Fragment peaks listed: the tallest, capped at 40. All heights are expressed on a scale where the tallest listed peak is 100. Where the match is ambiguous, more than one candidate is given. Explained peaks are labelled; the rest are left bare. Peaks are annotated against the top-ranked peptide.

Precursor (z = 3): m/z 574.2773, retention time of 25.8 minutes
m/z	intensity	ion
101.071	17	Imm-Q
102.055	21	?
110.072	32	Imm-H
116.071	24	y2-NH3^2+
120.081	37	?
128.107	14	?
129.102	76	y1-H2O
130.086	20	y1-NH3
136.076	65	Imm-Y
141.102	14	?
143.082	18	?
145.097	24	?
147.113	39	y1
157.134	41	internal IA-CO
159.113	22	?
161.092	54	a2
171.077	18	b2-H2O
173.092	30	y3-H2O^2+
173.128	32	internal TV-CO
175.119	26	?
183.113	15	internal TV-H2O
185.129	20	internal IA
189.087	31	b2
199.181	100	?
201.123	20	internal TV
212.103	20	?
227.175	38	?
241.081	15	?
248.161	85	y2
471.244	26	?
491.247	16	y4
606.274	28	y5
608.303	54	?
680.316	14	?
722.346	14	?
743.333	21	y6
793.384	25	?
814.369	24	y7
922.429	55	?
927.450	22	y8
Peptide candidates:
1. TSGNYATVIAHN(+0.98)QDTK, 0.98
Theoretical neutral mass: 1719.8064 Da; Precursor mass error: +2.1 ppm

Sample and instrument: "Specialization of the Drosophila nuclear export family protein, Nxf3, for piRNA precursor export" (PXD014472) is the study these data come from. The sample comes from Drosophila melanogaster. Ovaries from about 100 w1118 flies lysed in RIPA buffer, Nxf3 immunoprecipitated with an antibody on protein A/G magnetic beads, trypsin-digested on beads, analysed on a Q Exactive HF and searched with SequestHT in Proteome Discoverer 2.2. Sample details: strain: w1118; material: ovary; genotype: wild type (control); time: 3-5 days old; treatment: Nxf3 immunoprecipitation; extract: anti-Nxf3 immunoprecipitate, on-bead trypsin digest. The peptides come from proteins digested with trypsin. Instrument: Q Exactive HF, HCD.